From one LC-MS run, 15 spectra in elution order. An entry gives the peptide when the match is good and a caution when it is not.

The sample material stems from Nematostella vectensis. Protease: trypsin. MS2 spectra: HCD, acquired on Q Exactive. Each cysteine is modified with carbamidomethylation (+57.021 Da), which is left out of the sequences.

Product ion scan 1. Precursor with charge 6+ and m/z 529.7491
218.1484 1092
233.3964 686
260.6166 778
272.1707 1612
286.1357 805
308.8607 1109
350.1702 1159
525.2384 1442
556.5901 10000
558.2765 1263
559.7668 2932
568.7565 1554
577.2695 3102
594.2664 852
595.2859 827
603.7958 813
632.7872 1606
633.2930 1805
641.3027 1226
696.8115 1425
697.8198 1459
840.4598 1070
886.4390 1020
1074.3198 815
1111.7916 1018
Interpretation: SSPQRHEEGQQQLPGGNHSPGQHHMQQR as its M+1 isotope
Probability: 0.55
Next best: other, 0.45
Fragment matches: 556.5901: y15³⁺, 559.7668: y9²⁺, 633.2930: b11²⁺ isotope, 632.7872: b11²⁺, 568.7565: b10²⁺, 696.8115: b12²⁺, 350.1702: y5²⁺

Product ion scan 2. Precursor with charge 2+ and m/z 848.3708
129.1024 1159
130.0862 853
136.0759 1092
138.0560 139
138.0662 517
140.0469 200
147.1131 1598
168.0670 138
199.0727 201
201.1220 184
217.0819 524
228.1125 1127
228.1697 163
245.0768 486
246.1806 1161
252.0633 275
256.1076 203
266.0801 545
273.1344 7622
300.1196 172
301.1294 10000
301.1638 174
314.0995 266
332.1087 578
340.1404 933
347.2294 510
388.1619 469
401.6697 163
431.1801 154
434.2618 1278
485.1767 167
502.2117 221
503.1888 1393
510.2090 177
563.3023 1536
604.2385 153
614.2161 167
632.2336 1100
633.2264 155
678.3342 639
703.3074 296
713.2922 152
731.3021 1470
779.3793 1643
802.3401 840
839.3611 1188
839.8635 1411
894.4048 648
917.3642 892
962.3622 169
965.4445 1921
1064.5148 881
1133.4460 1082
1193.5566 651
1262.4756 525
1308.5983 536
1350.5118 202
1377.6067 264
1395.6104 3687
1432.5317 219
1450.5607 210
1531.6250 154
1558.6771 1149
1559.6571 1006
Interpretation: no reliable match

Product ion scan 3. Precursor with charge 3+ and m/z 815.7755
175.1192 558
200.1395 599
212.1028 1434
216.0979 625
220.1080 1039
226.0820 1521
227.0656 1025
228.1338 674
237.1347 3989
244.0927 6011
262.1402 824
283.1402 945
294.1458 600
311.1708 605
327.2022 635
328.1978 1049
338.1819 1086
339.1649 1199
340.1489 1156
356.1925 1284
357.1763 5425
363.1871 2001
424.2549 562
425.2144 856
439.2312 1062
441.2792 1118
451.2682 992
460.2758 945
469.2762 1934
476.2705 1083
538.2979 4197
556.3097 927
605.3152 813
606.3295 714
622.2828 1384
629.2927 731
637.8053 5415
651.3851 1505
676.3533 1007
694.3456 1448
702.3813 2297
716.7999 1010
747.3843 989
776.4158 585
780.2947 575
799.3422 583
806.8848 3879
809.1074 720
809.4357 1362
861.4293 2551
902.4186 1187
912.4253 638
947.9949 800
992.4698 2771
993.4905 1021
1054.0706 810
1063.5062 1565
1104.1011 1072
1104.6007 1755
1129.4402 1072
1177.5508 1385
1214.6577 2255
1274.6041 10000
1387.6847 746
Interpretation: VHTIVISVQ[Deamidated]HDPNIELDVMRK as its M+1 isotope
Probability: 0.20
Next best: VHTIVISVQHDPNIELDVMRK as its M+2 isotope, 0.15; other, 0.65
A deamidated peptide is hard to tell from a heavier isotope of the unmodified one.
Fragment matches, assuming the first: 237.1347: b2, 1214.6577: y10, 1104.6007: y19²⁺, 809.4357: parent-H2O³⁺, 338.1819: b3, 451.2682: b4, 1054.0706: y18²⁺, 947.9949: y16²⁺

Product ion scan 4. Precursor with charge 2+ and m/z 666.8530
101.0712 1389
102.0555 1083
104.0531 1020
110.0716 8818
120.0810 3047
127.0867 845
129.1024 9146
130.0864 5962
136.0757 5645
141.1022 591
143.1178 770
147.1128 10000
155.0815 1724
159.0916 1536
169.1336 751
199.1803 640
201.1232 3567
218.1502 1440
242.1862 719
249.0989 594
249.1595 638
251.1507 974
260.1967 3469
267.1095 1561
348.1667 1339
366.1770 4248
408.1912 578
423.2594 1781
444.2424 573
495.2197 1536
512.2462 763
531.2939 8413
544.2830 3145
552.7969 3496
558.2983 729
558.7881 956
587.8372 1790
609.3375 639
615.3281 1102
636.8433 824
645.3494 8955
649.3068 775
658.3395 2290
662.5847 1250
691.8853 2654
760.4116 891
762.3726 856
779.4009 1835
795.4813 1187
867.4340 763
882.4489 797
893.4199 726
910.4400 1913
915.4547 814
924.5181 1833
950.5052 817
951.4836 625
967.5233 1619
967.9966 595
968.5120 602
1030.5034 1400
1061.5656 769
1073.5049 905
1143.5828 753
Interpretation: DIHEK[Carbamyl]IMYIK
Probability: 0.85
Next best: other, 0.15
Fragment matches: 147.1128: y1, 129.1024: y1-H2O, 110.0716: immonium H, 130.0864: y1-NH3, 136.0757: immonium Y, 366.1770: b3, 201.1232: a2, 552.7969: y8²⁺, 260.1967: y2, 544.2830: y8-NH3²⁺, 658.3395: parent-NH3²⁺, 910.4400: b7, 779.4009: b6, 423.2594: y3, 967.5233: y7, 267.1095: internal HE, 495.2197: b4, 348.1667: b3-H2O, 102.0555: immonium E, 104.0531: immonium M, 251.1507: internal IH, 1073.5049: b8, 762.3726: b6-NH3, 950.5052: y7-NH3, 882.4489: a7, 893.4199: b7-NH3, 242.1862: y2-H2O, 609.3375: y9²⁺, 249.0989: internal HE-H2O, 408.1912: internal IMY

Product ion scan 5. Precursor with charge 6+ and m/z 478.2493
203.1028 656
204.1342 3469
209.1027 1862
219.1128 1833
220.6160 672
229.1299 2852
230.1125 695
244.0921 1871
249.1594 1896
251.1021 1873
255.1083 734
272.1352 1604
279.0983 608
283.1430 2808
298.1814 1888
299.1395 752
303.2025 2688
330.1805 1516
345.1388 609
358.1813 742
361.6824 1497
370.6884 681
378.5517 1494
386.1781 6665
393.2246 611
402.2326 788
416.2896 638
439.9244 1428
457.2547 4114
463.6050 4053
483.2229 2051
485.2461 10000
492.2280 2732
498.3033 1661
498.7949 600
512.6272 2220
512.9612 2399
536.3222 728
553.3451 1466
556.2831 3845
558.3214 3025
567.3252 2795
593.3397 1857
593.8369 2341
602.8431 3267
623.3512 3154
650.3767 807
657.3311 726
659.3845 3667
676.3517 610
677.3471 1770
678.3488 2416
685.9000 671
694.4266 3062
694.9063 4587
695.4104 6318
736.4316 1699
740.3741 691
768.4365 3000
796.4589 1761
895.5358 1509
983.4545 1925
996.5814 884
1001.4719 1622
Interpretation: DRNVATTQDYYFALAHTVKDHLVGK as its M+2 isotope
Probability: 0.99
Fragment matches: 485.2461: b4, 386.1781: b3, 695.4104: y13²⁺ isotope, 694.9063: y13²⁺, 457.2547: a4, 463.6050: y13³⁺, 556.2831: b5, 659.3845: y12²⁺, 204.1342: y2, 602.8431: y11²⁺, 558.3214: y10-H2O²⁺, 768.4365: y14²⁺, 567.3252: y10²⁺, 492.2280: b9-H2O²⁺, 303.2025: y3, 512.9612: y14³⁺ isotope, 593.8369: y11-H2O²⁺, 512.6272: y14³⁺, 983.4545: b9-H2O, 251.1021: internal DY-CO, 244.0921: internal QD, 209.1027: internal AH, 219.1128: internal FA, 1001.4719: b9, 272.1352: b2, 895.5358: y8, 378.5517: y10³⁺, 553.3451: y5, 439.9244: y12³⁺, 996.5814: y9, 650.3767: y12-H2O²⁺, 402.2326: y11³⁺, 358.1813: a3, 255.1083: b2-NH3, 536.3222: y5-NH3, 657.3311: b6, 230.1125: internal TQ, 740.3741: b7-H2O, 370.6884: b7-H2O²⁺, 685.9000: y13-H2O²⁺, 203.1028: internal TT, 416.2896: y4, 393.2246: internal ALAH, 345.1388: internal TQD, 279.0983: internal DY, 498.7949: y9²⁺

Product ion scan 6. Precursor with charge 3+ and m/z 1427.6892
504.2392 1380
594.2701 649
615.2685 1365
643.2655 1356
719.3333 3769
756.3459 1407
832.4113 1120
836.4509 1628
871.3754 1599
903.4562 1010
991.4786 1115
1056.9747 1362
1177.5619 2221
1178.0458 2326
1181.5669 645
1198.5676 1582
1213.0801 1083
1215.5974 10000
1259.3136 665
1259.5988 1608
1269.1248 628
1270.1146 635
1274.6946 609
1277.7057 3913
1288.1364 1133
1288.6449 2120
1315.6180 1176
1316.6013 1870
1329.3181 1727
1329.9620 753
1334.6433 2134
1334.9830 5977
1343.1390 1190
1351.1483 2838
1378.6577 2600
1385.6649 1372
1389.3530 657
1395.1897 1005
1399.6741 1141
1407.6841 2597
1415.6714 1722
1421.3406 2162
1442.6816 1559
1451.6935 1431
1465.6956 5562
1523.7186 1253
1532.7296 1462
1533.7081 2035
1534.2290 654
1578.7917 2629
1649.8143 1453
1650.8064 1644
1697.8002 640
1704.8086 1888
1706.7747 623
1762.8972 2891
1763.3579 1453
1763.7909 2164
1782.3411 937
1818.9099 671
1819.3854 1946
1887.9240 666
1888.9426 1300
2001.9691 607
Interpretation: NYPMHLDNSSFLGLDRHDLQYLAISYPQSAISQNNEK as its M+2 isotope
Probability: 0.90
Fragment matches: 1215.5974: y11, 1465.6956: y13, 719.3333: y6, 1762.8972: y16, 1351.1483: b23²⁺, 1578.7917: y14, 1378.6577: y12, 1407.6841: b24²⁺, 1177.5619: b20²⁺, 1421.3406: parent-NH3³⁺, 1288.6449: y22²⁺ isotope, 1650.8064: y15 isotope, 871.3754: b7, 1198.5676: y11-NH3, 1442.6816: b25-NH3²⁺, 1532.7296: b26²⁺, 1649.8143: y15, 756.3459: b6, 504.2392: y4, 615.2685: y5-NH3, 1056.9747: b18²⁺, 643.2655: b5, 1523.7186: b26-H2O²⁺, 1315.6180: b22²⁺, 1288.1364: y22²⁺, 832.4113: y7, 903.4562: y8, 1818.9099: y32²⁺, 594.2701: internal PMHLD

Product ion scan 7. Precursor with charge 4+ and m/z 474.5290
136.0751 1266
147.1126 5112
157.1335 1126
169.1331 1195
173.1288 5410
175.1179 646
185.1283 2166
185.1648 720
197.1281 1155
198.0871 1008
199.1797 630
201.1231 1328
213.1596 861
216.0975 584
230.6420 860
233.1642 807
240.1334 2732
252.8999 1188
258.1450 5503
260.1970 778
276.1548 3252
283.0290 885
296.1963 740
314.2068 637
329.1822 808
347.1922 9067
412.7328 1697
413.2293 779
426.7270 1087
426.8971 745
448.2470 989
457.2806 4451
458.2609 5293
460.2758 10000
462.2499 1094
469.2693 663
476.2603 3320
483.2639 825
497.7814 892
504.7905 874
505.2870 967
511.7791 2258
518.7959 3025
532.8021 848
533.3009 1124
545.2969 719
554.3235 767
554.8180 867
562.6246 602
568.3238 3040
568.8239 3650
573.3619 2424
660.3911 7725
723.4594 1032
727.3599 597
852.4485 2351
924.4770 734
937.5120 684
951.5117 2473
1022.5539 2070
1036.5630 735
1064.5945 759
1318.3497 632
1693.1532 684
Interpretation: VPDTKDPVVLAVSILAEK as its M+1 isotope
Probability: 0.99
Fragment matches: 460.2758: y4, 347.1922: y3, 660.3911: y6, 258.1450: y2-H2O, 173.1288: internal SI-CO, 147.1126: y1, 568.8239: b11²⁺ isotope, 476.2603: b9²⁺, 276.1548: y2, 568.3238: b11²⁺, 951.5117: b9, 573.3619: y5, 852.4485: b8, 185.1283: internal LA, 201.1231: internal SI, 169.1331: a2, 197.1281: b2, 157.1335: internal LA-CO, 533.3009: b10²⁺ isotope, 426.7270: b8²⁺, 213.1596: internal VL, 230.6420: y4²⁺, 532.8021: b10²⁺, 329.1822: y3-H2O, 1064.5945: b10, 296.1963: internal PVV, 185.1648: internal VL-CO, 314.2068: internal SIL

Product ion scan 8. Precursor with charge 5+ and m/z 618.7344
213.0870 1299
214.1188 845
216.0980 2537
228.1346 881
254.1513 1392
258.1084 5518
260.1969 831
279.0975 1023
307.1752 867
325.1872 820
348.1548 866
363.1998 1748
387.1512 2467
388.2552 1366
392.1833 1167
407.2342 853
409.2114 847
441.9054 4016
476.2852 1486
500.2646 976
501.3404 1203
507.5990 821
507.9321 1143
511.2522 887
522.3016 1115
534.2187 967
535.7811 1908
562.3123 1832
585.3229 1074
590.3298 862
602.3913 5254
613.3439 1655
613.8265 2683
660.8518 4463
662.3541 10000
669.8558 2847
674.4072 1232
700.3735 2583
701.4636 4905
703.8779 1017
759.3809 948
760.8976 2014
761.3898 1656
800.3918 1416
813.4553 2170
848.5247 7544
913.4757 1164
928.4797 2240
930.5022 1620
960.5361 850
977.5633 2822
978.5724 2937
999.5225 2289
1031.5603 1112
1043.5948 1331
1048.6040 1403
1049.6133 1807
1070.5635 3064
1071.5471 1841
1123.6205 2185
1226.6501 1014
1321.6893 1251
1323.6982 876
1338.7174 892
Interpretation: QSPLISHLALYDIVNTPGVAADLSHISTR as its M+1 isotope
Probability: 0.95
Fragment matches: 662.3541: y13²⁺, 258.1084: internal AAD, 660.8518: b12-H2O²⁺, 441.9054: y13³⁺, 1070.5635: y10, 669.8558: b12²⁺, 613.8265: y12²⁺, 700.3735: y6, 216.0980: b2, 999.5225: y9, 928.4797: y8, 813.4553: y7, 760.8976: y15-H2O²⁺, 535.7811: y10²⁺, 1071.5471: y20²⁺, 363.1998: y3, 761.3898: y15-NH3²⁺, 613.3439: y5, 930.5022: b9-NH3, 476.2852: y4, 254.1513: internal PGV, 1043.5948: b10-NH3, 1321.6893: b12-NH3, 392.1833: internal LYD, 522.3016: b5-NH3, 585.3229: y11²⁺, 279.0975: internal YD, 703.8779: y14-H2O²⁺, 1226.6501: y12, 500.2646: y9²⁺, 1338.7174: b12, 511.2522: internal PGVAAD, 228.1346: internal GVA, 1323.6982: y13, 307.1752: y5²⁺, 407.2342: y7²⁺, 409.2114: b4-NH3, 214.1188: internal VN, 325.1872: internal PGVA

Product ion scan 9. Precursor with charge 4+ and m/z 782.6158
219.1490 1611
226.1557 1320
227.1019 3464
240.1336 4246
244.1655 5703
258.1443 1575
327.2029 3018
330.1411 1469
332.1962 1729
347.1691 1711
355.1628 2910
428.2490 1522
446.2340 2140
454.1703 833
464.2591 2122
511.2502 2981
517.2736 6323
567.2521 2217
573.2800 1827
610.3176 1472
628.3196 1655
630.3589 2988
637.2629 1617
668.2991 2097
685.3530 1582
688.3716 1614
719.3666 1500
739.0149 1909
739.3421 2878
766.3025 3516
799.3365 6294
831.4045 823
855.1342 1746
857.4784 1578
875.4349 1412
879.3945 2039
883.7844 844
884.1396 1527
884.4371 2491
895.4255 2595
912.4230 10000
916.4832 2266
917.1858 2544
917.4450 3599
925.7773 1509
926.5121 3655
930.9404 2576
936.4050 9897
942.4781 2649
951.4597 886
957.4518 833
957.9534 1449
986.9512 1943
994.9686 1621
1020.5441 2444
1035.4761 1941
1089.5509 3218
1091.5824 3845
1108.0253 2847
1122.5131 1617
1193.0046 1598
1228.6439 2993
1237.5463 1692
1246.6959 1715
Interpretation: DGSGHITMIPEQAEDMWHAYNLIAVGDR as its M+1 isotope
Probability: 0.99
Fragment matches: 912.4230: b9, 517.2736: y5, 799.3365: b8, 1091.5824: y10, 1228.6439: y11, 630.3589: y6, 355.1628: internal PEQ, 1108.0253: y19²⁺, 895.4255: y15²⁺, 930.9404: y16²⁺, 1020.5441: y9, 567.2521: b6, 446.2340: y4, 668.2991: b7, 739.0149: y19³⁺, 347.1691: y3, 994.9686: y17²⁺, 857.4784: y8, 330.1411: y3-NH3, 454.1703: b5

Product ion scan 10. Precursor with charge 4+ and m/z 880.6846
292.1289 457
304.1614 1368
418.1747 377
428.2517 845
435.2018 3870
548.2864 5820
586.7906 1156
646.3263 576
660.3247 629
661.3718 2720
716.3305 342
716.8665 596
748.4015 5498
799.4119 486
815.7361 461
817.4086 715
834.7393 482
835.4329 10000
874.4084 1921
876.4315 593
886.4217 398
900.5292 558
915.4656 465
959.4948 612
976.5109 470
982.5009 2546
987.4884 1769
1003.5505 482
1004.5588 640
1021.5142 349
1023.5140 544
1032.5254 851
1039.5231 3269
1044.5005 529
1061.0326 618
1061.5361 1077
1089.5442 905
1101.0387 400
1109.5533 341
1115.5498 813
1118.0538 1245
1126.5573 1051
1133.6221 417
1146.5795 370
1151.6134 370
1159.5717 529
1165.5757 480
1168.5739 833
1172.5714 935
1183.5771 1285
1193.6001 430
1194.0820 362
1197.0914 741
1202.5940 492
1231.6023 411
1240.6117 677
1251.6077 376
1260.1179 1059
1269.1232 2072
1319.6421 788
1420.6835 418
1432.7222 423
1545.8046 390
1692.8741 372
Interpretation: KLADQCTGLQGFLIFHSFGGGTGSGFSSLLMER as its M+1 isotope
Probability: 0.99
Fragment matches: 835.4329: y7, 548.2864: y4, 748.4015: y6, 435.2018: y3, 1039.5231: y9, 661.3718: y5, 982.5009: y8, 1269.1232: b25²⁺, 874.4084: b8, 987.4884: b9, 304.1614: y2, 1183.5771: y11, 1118.0538: b21²⁺, 586.7906: b11²⁺, 1061.5361: b19²⁺ isotope, 1260.1179: b25-H2O²⁺, 1126.5573: y10, 1172.5714: b11, 1089.5442: b20²⁺, 1032.5254: b18²⁺, 428.2517: b4, 1168.5739: b22²⁺, 1115.5498: b10, 1319.6421: b12, 1197.0914: b23²⁺, 1240.6117: b24²⁺, 660.3247: b12²⁺, 1061.0326: b19²⁺, 959.4948: a9, 716.8665: b13²⁺, 1023.5140: b18-H2O²⁺, 1159.5717: b22-H2O²⁺, 1202.5940: y23²⁺, 1165.5757: y11-H2O, 915.4656: b16²⁺, 292.1289: internal SFG, 1432.7222: b13, 1420.6835: b28-H2O²⁺, 1231.6023: b24-H2O²⁺, 1545.8046: b14, 418.1747: y3-NH3, 1692.8741: b15, 1194.0820: y23-NH3²⁺, 1021.5142: y9-H2O

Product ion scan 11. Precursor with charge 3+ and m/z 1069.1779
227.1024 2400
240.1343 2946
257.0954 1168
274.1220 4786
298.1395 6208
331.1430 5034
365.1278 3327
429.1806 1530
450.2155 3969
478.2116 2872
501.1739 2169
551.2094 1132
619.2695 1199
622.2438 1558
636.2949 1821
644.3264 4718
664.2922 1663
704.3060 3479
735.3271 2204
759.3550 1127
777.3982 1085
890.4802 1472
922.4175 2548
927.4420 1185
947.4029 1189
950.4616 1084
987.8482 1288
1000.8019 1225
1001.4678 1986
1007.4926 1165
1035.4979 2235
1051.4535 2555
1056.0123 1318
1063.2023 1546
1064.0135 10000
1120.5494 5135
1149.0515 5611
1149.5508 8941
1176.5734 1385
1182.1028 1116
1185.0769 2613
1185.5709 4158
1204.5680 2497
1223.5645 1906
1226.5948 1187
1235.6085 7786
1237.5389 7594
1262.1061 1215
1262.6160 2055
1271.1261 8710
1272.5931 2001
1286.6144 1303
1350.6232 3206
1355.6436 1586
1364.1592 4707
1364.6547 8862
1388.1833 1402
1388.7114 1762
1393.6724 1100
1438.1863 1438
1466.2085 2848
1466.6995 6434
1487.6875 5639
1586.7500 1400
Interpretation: LCGFWATELGGLNQAVHIWEYDNFAHR as its M+1 isotope
Probability: 0.99
Fragment matches: 1064.0135: y18²⁺, 1364.6547: y23²⁺ isotope, 1271.1261: y22²⁺, 1235.6085: y21²⁺, 1237.5389: y9, 1466.6995: y25²⁺ isotope, 1487.6875: y11, 1120.5494: y19²⁺, 331.1430: b3, 274.1220: b2, 644.3264: y5, 1364.1592: y23²⁺, 1185.5709: y20²⁺ isotope, 450.2155: a4, 365.1278: internal CGF, 1350.6232: y10, 478.2116: b4, 1466.2085: y25²⁺, 1185.0769: y20²⁺, 1051.4535: y8, 922.4175: y7, 1035.4979: y17²⁺, 735.3271: b6, 1262.6160: y22-NH3²⁺, 1272.5931: b22-NH3²⁺, 636.2949: a5, 664.2922: b5, 1355.6436: y23-NH3²⁺, 1438.1863: b25-H2O²⁺, 1586.7500: y12, 1176.5734: y20-NH3²⁺, 1262.1061: y22-H2O²⁺, 619.2695: y9²⁺, 947.4029: b8-H2O, 1226.5948: y21-H2O²⁺, 551.2094: internal CGFW, 759.3550: y6

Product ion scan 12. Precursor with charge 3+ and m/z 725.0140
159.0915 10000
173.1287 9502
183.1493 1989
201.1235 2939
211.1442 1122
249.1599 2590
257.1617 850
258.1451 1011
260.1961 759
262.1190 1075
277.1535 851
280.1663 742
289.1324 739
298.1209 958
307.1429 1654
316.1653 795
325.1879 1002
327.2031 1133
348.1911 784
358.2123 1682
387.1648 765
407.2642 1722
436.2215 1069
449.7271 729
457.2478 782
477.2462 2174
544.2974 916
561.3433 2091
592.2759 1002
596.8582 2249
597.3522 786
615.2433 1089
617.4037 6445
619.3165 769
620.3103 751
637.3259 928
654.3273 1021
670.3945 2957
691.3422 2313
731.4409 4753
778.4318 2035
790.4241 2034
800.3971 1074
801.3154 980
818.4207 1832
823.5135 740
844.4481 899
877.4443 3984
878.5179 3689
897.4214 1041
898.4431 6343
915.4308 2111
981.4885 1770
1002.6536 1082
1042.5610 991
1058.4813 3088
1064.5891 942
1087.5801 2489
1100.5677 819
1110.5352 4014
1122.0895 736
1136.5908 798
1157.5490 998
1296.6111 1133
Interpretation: QVVFYYDVVCPFAFMASK as its M+2 isotope
Probability: 0.99
Fragment matches: 898.4431: y8, 1058.4813: y9, 915.4308: b7, 327.2031: b3, 800.3971: b6, 436.2215: y4, 897.4214: b7-H2O, 654.3273: y6, 1157.5490: y10, 637.3259: b5, 457.2478: b4-NH3, 619.3165: b5-H2O, 620.3103: b5-NH3, 449.7271: y8²⁺

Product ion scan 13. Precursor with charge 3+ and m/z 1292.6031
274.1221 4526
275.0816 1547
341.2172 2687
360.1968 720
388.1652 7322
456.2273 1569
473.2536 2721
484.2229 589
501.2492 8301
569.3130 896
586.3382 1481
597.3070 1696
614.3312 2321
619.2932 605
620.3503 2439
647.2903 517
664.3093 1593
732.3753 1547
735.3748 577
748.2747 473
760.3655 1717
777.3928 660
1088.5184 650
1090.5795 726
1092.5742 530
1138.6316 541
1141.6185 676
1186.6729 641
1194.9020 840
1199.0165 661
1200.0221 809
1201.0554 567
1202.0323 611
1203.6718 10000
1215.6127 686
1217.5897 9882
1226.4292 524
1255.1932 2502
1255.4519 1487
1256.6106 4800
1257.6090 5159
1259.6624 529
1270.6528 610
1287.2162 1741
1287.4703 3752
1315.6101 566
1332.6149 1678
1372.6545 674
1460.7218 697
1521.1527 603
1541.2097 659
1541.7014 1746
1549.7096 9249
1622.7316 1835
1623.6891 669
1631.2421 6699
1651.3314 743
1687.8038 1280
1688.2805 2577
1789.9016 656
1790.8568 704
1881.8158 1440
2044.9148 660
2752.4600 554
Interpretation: LCNLIYPEENDIGEFFMSLEKDPQQEDFLQGR as its M+1 isotope
Probability: 0.90
Fragment matches: 1217.5897: y10, 1549.7096: y26²⁺, 501.2492: b4, 388.1652: b3, 1631.2421: y27²⁺, 1257.6090: y21²⁺, 274.1221: b2, 473.2536: a4, 341.2172: internal NLI, 620.3503: y5, 614.3312: b5, 1622.7316: y27-NH3²⁺, 1541.7014: y26-NH3²⁺ isotope, 760.3655: b6-NH3, 597.3070: b5-NH3, 1332.6149: y11, 275.0816: internal CN, 586.3382: a5, 1687.8038: y28²⁺, 360.1968: y3, 1460.7218: y12, 777.3928: b6, 1541.2097: y26-NH3²⁺, 1789.9016: y15, 484.2229: b4-NH3, 735.3748: y6, 1201.0554: y20²⁺, 1315.6101: y11-NH3

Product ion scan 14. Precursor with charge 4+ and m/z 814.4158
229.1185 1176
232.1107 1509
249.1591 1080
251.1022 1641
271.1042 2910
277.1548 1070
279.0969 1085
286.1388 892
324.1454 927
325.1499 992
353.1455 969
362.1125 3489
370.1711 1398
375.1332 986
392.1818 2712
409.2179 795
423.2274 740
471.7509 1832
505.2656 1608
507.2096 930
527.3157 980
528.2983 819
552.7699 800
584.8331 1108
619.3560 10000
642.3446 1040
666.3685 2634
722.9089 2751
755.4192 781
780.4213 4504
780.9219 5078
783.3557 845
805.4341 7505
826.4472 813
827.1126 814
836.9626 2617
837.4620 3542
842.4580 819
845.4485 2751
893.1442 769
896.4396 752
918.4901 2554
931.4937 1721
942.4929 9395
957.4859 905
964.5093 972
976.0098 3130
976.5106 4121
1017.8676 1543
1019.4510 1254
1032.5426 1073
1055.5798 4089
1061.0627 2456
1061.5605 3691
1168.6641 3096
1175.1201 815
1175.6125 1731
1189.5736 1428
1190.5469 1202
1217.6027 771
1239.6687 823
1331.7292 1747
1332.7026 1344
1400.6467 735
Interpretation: SNCVDSLKDLGLDYLDLYLIHWPLSFR as its M+2 isotope
Probability: 0.99
Fragment matches: 619.3560: y5, 942.4929: y7, 805.4341: y6, 780.9219: y12²⁺ isotope, 780.4213: y12²⁺, 976.5106: y15²⁺ isotope, 1055.5798: y8, 1061.5605: y17²⁺ isotope, 837.4620: y13²⁺ isotope, 362.1125: b3, 976.0098: y15²⁺, 1168.6641: y9, 722.9089: y11²⁺, 392.1818: internal LDY, 666.3685: y10²⁺, 836.9626: y13²⁺, 918.4901: y14²⁺, 1061.0627: y17²⁺, 471.7509: y7²⁺, 1331.7292: y10, 1175.6125: y19²⁺ isotope, 931.4937: y23³⁺, 251.1022: internal DY-CO, 505.2656: internal LDYL, 1017.8676: y25³⁺, 1019.4510: b9, 229.1185: internal DL, 584.8331: y9²⁺, 279.0969: internal DY, 249.1591: internal YL-CO, 1032.5426: y16²⁺, 277.1548: internal YL, 375.1332: internal CVD, 964.5093: y24³⁺, 507.2096: internal DYLD, 324.1454: internal HW, 286.1388: internal DLG, 528.2983: y8²⁺, 1175.1201: y19²⁺, 826.4472: y20³⁺, 409.2179: y3, 893.1442: y22³⁺, 1400.6467: b13-NH3

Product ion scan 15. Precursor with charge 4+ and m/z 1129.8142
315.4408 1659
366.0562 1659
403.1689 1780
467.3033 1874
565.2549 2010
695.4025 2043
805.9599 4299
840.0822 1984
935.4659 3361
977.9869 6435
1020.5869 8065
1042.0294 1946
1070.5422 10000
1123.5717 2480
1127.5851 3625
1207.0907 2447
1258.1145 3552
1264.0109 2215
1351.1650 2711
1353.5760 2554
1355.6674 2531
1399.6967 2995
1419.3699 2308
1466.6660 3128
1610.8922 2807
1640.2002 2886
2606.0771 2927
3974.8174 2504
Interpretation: ILAECTFTSKLLYCLWTCLGQDDDPFFVVPTKPLPPDR as its M+3 isotope
Probability: 0.60
Next best: other, 0.40
Fragment matches: 1070.5422: y19²⁺, 1020.5869: y9, 977.9869: y17²⁺, 1207.0907: y21²⁺, 1042.0294: y18²⁺